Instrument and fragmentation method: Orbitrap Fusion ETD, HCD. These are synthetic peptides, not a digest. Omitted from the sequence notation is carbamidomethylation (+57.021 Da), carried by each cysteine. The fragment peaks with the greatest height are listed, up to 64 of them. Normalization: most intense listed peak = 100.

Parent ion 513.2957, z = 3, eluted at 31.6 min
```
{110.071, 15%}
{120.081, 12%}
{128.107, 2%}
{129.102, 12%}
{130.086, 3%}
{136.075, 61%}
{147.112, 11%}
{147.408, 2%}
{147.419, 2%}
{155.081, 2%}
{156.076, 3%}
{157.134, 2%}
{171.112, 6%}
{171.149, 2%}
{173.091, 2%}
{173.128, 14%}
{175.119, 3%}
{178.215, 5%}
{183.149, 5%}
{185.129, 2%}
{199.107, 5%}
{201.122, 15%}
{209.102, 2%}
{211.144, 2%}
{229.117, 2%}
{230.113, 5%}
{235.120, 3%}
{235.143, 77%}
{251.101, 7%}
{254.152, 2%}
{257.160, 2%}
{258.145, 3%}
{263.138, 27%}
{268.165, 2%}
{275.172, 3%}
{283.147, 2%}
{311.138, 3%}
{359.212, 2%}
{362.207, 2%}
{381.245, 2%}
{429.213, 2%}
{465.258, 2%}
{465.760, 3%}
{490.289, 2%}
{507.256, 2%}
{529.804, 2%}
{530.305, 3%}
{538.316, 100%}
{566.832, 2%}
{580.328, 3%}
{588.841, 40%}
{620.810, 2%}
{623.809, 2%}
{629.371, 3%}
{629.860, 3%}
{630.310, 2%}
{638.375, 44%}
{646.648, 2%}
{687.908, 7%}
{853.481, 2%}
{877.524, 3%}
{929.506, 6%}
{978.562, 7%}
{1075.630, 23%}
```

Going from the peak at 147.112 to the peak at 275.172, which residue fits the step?
The step is 128.060; glutamine (Q) has residue mass 128.059 and matches it.

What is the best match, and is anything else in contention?
YVVTPTYARLVQK (99%)

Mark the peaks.
147.112 y1, 275.172 y2, 877.524 y7, 1075.630 y9, 538.316 y9^2, 588.841 y10^2, 638.375 y11^2, 687.908 y12^2, 263.138 b2, 362.207 b3, 129.102 y1-18, 130.086 y1-17, 257.160 y2-18, 258.145 y2-17, 529.804 y9-17^2, 580.328 y10-17^2, 629.371 y11-18^2, 629.860 y11-17^2, 235.143 a2, 171.112 int TP-28, 173.128 int VT-28, 199.107 int TP, 201.122 int VT, 136.075 imm. Y

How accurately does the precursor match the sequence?
Calculation gives m/z 513.2961, hence an error of -0.7 ppm.

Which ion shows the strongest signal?
You are looking at y9^2 at m/z 538.316, which corresponds to the last 9 residues (PTYARLVQK), charge 2+.